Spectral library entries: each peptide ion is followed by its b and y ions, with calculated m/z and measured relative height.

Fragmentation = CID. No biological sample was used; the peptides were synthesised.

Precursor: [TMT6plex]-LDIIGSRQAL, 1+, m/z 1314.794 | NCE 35
458.281: 0.09 b(2)
571.365: 0.06 b(3)
574.331: 0.01 y(5)
631.352: 0.02 y(6)
684.449: 0.08 b(4)
741.471: 0.04 b(5)
744.436: 0.09 y(7)
828.503: 0.03 b(6)
857.520: 1.00 y(8)
972.547: 0.07 y(9)
984.604: 0.13 b(7)
1112.662: 0.04 b(8)
1183.700: 0.09 b(9)

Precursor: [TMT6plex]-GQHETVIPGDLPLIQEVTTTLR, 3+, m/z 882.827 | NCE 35
276.658: 0.03 b(3)++
287.192: 0.03 b(1)
288.203: 0.03 y(2)
341.180: 0.08 b(4)++
345.711: 0.03 y(6)++
389.251: 0.06 y(3)
391.703: 0.11 b(5)++
410.232: 0.03 y(7)++
415.250: 0.08 b(2)
441.238: 0.36 b(6)++
474.261: 0.13 y(8)++
490.298: 0.19 y(4)
497.780: 0.46 b(7)++
530.803: 0.13 y(9)++
546.306: 0.06 b(8)++
552.309: 0.05 b(3)
574.817: 0.05 b(9)++
587.346: 0.06 y(10)++
591.346: 0.22 y(5)
632.330: 0.40 b(10)++
635.872: 0.30 y(11)++
681.352: 0.16 b(4)
688.872: 0.68 b(11)++
690.414: 0.32 y(6)
692.414: 0.16 y(12)++
749.927: 0.11 y(13)++
778.438: 0.14 y(14)++
782.399: 0.19 b(5)
793.941: 0.32 b(13)++
819.457: 0.32 y(7)
826.965: 0.84 y(15)++
850.483: 0.46 b(14)++
914.512: 0.17 b(15)++
933.041: 0.11 y(17)++
947.516: 0.33 y(8)
979.033: 0.14 b(16)++
983.565: 0.10 y(18)++
994.552: 1.00 b(7)
1028.568: 0.22 b(17)++
1048.086: 0.08 y(19)++
1060.600: 0.17 y(9)
1079.091: 0.14 b(18)++
1091.605: 0.06 b(8)
1116.615: 0.03 y(20)++
1129.615: 0.10 b(19)++
1148.626: 0.06 b(9)
1173.684: 0.10 y(10)
1180.139: 0.10 b(20)++
1180.645: 0.13 y(21)++
1236.681: 0.16 b(21)++
1263.653: 0.10 b(10)
1270.737: 0.56 y(11)
1376.737: 0.19 b(11)
1383.821: 0.06 y(12)
1498.848: 0.02 y(13)
1555.869: 0.03 y(14)
1652.922: 0.41 y(15)

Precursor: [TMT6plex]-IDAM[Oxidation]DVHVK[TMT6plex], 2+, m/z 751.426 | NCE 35
343.254: 0.08 b(1)
376.276: 0.41 y(1)
458.281: 0.52 b(2)
475.344: 0.27 y(2)
487.271: 0.02 y(6)++
514.258: 0.02 b(7)++
529.318: 0.07 b(3)
580.303: 0.03 y(8)++
612.403: 0.30 y(3)
676.354: 0.07 b(4)
711.471: 1.00 y(4)
791.381: 0.70 b(5)
826.498: 0.13 y(5)
890.449: 0.17 b(6)
973.534: 0.04 y(6)
1027.508: 0.24 b(7)
1044.571: 0.24 y(7)
1126.576: 0.22 b(8)
1159.598: 0.11 y(8)

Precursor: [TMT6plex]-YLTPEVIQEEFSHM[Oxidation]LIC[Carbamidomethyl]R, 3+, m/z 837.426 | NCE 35
335.150: 0.12 y(2)
393.234: 0.12 b(1)
448.234: 0.12 y(3)
466.726: 0.19 y(7)++
506.318: 0.12 b(2)
540.260: 0.06 y(8)++
561.318: 0.19 y(4)
607.365: 0.50 b(3)
708.353: 0.19 y(5)
845.412: 0.12 y(6)
901.962: 0.12 b(13)++
932.444: 1.00 y(7)
952.456: 0.12 y(15)++
975.479: 0.25 b(14)++
1032.021: 0.25 b(15)++
1045.613: 0.50 b(7)
1059.522: 0.06 y(17)++
1079.512: 0.19 y(8)
1088.563: 0.31 b(16)++
1168.579: 0.12 b(17)++
1173.672: 0.12 b(8)
1208.555: 0.12 y(9)
1302.714: 0.06 b(9)
1337.598: 0.12 y(10)
1431.757: 0.06 b(10)
1465.656: 0.06 y(11)

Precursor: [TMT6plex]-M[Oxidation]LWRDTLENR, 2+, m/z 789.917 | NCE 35
289.162: 0.46 y(2)
377.206: 0.03 b(1)
418.204: 0.02 y(3)
474.252: 0.02 b(5)++
490.290: 0.02 b(2)
531.289: 0.04 y(4)
545.275: 0.02 y(8)++
581.318: 0.02 b(7)++
601.817: 0.06 y(9)++
632.336: 1.00 y(5)
645.839: 0.06 b(8)++
676.369: 0.08 b(3)
702.861: 0.14 b(9)++
747.363: 0.26 y(6)
832.470: 0.07 b(4)
903.464: 0.02 y(7)
947.497: 0.53 b(5)
1048.545: 0.02 b(6)
1089.544: 0.02 y(8)
1161.629: 0.02 b(7)
1202.628: 0.03 y(9)
1290.671: 0.50 b(8)
1404.714: 0.10 b(9)

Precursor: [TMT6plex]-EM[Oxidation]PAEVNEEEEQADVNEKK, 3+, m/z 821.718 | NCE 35
275.208: 0.12 y(2)
359.213: 0.06 b(1)
506.248: 0.35 b(2)
518.293: 0.12 y(4)
530.767: 0.06 y(9)++
617.362: 0.29 y(5)
659.810: 0.18 y(11)++
674.338: 0.24 b(4)
732.389: 0.24 y(6)
781.352: 0.29 y(13)++
803.381: 1.00 b(5)
902.449: 0.59 b(6)
931.484: 0.18 y(8)
1016.492: 0.12 b(7)
1060.527: 0.12 y(9)
1145.535: 0.18 b(8)
1189.570: 0.12 y(10)
1274.577: 0.06 b(9)
1403.620: 0.06 b(10)

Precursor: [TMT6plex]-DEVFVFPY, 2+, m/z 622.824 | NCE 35
279.134: 0.55 y(2)
426.202: 0.27 y(3)
525.271: 0.02 y(4)
573.308: 0.01 b(3)
672.339: 0.02 y(5)
720.377: 0.05 b(4)
771.408: 0.02 y(6)
819.445: 0.39 b(5)
966.513: 1.00 b(6)